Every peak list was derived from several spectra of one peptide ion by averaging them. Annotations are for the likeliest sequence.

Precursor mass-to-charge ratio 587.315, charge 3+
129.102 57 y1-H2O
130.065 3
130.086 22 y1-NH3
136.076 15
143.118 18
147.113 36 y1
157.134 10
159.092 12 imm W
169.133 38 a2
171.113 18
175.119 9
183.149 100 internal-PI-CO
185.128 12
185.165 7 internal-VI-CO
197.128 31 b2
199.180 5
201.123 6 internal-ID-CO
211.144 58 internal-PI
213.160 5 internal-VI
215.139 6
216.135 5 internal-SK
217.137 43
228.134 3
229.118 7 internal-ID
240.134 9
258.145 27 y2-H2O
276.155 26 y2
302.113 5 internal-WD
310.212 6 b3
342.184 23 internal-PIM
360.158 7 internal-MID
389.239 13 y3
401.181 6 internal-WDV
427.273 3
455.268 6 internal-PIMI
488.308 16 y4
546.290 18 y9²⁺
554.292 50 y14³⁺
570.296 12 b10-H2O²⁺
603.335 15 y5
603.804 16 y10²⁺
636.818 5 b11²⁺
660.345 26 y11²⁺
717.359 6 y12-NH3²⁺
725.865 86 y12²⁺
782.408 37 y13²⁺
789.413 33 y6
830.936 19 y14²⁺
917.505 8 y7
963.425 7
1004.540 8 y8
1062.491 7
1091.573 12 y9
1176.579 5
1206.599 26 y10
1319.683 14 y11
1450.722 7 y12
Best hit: VPIMIDSSKWDVIEK
Confidence in the match: 99%
PTMs: none
Chemical formula: C80H130N18O24S
Calculated monoisotopic mass: 1758.9226 Da
Share of listed intensity explained: 84%
Protein: Methionine synthase (metH, P13009)
Location: 429-443
Species: Escherichia coli

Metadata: The analysed material came from Escherichia coli. The technique used to fragment the peptides was HCD.